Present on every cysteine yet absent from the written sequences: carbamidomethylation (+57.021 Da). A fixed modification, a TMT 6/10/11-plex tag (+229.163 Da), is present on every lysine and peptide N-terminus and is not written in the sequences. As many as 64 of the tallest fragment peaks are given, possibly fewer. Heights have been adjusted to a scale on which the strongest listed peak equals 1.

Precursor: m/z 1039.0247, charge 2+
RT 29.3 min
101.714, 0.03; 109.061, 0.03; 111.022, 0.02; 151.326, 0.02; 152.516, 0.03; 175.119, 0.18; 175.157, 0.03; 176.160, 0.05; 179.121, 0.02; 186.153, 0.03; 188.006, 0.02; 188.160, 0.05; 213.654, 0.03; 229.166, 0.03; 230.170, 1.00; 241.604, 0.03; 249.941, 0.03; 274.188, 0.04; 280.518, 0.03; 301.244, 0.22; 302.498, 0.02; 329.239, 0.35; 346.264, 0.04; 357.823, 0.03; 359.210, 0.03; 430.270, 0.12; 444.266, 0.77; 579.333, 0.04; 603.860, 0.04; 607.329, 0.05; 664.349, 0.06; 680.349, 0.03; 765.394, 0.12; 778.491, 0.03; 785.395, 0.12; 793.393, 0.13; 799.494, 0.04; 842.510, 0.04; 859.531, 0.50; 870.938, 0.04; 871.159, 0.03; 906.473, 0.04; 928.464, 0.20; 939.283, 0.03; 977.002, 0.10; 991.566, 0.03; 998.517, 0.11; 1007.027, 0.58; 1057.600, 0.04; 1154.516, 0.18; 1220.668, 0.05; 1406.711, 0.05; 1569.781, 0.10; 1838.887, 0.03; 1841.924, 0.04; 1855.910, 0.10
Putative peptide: VDYGEYM[Oxidation]DKNNVR [firm, 99%]
Modifications: oxidation on M7; Formula: C84[13C]8H143N21[15N]2O29S; Theoretical neutral mass: 2076.0352 Da; Error: -0.2 ppm; Explained intensity: 71%; Backbone bonds with an ion: 8 of 12; Taxon: Mus musculus; Order not fixed by the main ion series: Y6-D8, K9-N11
Marked peaks: y(1) = 175.119, tag ion = 230.170, y(2) = 274.188, a(1) = 301.244, b(1) = 329.239, b(2) = 444.266, a(3) = 579.333, b(3) = 607.329, b(4) = 664.349, a(5) = 765.394, b(5) = 793.393, y(5)-NH3 = 842.510, y(5) = 859.531, precursor-CH4SO(2+) = 1007.027, y(7)-CH4SO = 1057.600, b(8)-CH4SO = 1154.516, y(11)-CH4SO = 1569.781

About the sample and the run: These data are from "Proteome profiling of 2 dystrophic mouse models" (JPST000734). The analysed material came from Mus musculus. Experimental condition: strain: C57BL/6 background; material: tibialis anterior muscle; health: mixed: healthy and Duchenne muscular dystrophy models; time: 80 weeks of age; multiplexed genotypes: wild type, mdx, mdx52 (3 mice each); fraction: IEF fraction 49. Digestion protease: trypsin. Peptides were fragmented with HCD and the spectra were recorded on Q Exactive.